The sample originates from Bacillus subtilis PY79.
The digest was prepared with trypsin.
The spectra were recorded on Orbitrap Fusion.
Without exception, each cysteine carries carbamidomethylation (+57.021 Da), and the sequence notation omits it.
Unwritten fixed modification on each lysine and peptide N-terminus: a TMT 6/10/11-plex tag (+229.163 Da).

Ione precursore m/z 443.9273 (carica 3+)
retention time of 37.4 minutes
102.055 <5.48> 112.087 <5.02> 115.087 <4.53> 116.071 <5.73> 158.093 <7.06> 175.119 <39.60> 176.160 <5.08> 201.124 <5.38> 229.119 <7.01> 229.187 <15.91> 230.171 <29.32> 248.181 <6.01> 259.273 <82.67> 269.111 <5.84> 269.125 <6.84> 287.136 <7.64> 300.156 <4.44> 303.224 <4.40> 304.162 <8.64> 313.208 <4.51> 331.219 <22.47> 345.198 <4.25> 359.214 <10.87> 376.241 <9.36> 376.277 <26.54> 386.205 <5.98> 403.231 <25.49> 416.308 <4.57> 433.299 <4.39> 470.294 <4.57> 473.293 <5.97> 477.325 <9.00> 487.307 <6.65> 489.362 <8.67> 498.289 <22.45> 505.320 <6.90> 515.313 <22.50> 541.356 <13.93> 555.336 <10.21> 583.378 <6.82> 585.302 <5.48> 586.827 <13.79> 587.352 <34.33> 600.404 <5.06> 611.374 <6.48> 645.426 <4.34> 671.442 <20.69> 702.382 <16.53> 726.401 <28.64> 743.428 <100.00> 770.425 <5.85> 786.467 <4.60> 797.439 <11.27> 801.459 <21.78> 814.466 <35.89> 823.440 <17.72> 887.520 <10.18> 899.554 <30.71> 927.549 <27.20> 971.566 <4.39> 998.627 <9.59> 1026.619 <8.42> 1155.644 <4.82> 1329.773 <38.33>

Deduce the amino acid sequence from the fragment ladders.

The neutral mass calculated from the precursor m/z 443.9273 and charge 3+ is 1328.760 Da.

The y-ion series, read from the C-terminus, with a start of 19.018 (water plus a proton):
y1 175.119: +156.101 = R
y2 304.162: +129.043 = E
y3 403.231: +99.069 = V
y5 587.352: +184.121 = a gap (could be A + L/I, in either order)
y6 702.382: +115.030 = D
y8 971.566: +269.184 = a gap (could be L/I + R, in either order)
Interval from the last y ion to the full peptide (MH+): 358.20 = E with the terminal +229.16

b ladder, read from the N-terminal end, beginning with a proton (1.007):
b1 359.214: +358.207 = E with the terminal +229.16
b2 515.313: +156.099 = R
b4 743.428: +228.115 = a gap (could be D + L/I, or E + V, in either order)
b5 814.466: +71.038 = A
b6 927.549: +113.083 = L/I
b7 1026.619: +99.070 = V
Subtract the last b ion from the whole peptide (MH+, less water): 285.14 = a gap (could be E + R, or V + W, in either order)

Joining the ladders at b 515.313 and y 702.382: 113.08 = L/I

The match is ERIDAIVER (calculated mass 1328.762 Da). Telling L from I takes more than these masses.

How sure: 99%
Peak labels: y1 175.12 | y2 304.16 | y3 403.23 | y5 587.35 | y6 702.38 | y8 971.57 | b1 359.21 | b2 515.31 | b4 743.43 | b5 814.47 | b6 927.55 | b7 1026.62 | y1-NH3 158.09 | y2-NH3 287.14 | y3-NH3 386.21 | b2-NH3 498.29 | b3-NH3 611.37 | b4-NH3 726.40 | b5-NH3 797.44 | a1 331.22 | a3 600.40 | a5 786.47 | a6 899.55 | a7 998.63 | prec 1329.77 | internal ID-CO 201.12 | internal ID 229.12 | internal IDA 300.16 | E immonium 102.06 | R-NH3 immonium 112.09 | intact tag 230.17